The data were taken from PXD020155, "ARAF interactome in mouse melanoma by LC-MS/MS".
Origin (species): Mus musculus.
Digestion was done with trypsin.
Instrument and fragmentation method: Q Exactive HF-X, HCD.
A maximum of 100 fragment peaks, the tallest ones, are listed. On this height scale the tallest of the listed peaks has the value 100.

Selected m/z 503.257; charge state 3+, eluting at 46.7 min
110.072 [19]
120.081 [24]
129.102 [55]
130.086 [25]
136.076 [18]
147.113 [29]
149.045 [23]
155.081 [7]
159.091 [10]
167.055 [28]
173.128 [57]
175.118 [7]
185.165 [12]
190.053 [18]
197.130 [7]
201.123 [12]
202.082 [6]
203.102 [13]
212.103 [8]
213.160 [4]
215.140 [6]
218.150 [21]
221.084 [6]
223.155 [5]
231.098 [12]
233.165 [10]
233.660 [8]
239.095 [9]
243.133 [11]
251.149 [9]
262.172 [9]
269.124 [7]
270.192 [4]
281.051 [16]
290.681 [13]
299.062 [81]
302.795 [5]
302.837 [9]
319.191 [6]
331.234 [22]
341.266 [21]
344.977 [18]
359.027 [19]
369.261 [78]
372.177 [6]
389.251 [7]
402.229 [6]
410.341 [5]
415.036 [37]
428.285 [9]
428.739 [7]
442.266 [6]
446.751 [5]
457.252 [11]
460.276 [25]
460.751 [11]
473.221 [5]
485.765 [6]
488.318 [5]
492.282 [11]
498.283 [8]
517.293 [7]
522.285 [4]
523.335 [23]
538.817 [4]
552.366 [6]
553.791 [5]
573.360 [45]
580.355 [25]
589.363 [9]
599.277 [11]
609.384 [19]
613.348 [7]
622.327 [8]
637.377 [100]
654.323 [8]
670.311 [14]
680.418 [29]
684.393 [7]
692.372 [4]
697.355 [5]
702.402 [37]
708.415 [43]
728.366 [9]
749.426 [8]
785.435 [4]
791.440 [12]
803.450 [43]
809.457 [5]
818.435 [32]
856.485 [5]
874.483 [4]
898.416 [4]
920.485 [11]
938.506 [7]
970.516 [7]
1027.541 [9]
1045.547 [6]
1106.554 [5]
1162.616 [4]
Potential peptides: {"SISNWEVM(+15.99)ERLK": "90%"}
PTMs: oxidation on M8
Explained intensity: 17%
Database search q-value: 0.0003
Taxon: Mus musculus
Measured neutral mass: 1506.749 Da
Order taken from the database: S1-I2, S3-N4, M8-L11
Identified fragments: 129.102 is y_1-H2O | 130.086 is y_1-NH3 | 147.113 is y_1 | 159.091 is imm W | 173.128 is a_2 | 201.123 is b_2 | 460.751 is y_7++ | 553.791 is y_8++ | 622.327 is y_10-CH4SO++ | 654.323 is y_10++ | 692.372 is y_5 | 791.440 is y_6 | 856.485 is y_7-CH4SO | 920.485 is y_7 | 1106.554 is y_8